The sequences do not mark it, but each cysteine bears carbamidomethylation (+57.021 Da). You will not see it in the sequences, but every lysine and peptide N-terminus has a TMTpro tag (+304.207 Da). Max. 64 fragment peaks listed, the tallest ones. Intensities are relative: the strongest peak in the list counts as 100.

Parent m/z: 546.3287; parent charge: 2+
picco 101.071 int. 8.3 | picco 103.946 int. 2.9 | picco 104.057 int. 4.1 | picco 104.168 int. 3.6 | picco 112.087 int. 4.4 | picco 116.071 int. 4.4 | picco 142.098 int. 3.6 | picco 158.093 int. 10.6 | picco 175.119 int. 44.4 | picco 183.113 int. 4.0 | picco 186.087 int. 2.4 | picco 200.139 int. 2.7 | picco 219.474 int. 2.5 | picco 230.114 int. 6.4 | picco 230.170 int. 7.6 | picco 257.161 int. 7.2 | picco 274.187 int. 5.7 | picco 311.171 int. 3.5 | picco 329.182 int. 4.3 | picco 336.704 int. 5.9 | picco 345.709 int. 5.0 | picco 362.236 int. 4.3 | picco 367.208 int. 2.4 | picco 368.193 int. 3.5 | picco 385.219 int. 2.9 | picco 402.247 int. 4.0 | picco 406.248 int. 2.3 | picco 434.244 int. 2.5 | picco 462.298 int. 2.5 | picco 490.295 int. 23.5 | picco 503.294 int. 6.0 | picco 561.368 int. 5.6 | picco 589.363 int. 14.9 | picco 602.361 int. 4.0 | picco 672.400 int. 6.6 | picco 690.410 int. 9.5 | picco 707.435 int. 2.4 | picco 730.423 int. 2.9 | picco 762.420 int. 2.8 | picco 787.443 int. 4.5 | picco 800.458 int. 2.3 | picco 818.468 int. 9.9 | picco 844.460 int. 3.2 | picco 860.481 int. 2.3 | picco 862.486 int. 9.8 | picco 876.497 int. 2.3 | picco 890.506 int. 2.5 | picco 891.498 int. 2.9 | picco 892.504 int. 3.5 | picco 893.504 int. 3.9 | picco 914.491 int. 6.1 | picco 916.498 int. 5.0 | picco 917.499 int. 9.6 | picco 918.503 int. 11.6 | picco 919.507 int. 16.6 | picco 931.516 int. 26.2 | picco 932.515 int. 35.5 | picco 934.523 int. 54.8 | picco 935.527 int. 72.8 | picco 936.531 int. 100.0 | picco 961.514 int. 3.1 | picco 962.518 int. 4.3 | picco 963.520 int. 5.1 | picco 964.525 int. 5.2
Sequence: GQVTQVR
Confidence: 0.99
Calculated mass: 1090.6419 Da; Precursor error: +0.8 ppm; Matched intensity: 29%; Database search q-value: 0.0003; Precursor neutral mass: 1090.643 Da; Order not shown by the fragments: none
Fragment annotation:
- 175.119: y1
- 490.295: b2
- 589.363: b3
- 158.093: y1-NH3
- 818.468: b5
- 690.410: b4
- 101.071: imm. Q
- 257.161: y2-NH3
- 672.400: b4-H2O
- 503.294: y4
- 274.187: y2
- 561.368: a3
- 112.087: imm. R-NH3
- 362.236: b1
- 329.182: internal QVT
- 602.361: y5
- 402.247: y3
- 311.171: internal QVT-H2O
- 730.423: y6
- 385.219: y3-NH3
- 462.298: a2
- 800.458: b5-H2O

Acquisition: The sample analysed here came from Arabidopsis thaliana. Sample details: material: seedlings; medium: MS solid medium. Protease used: trypsin. Spectra were recorded on Q Exactive HF using HCD fragmentation.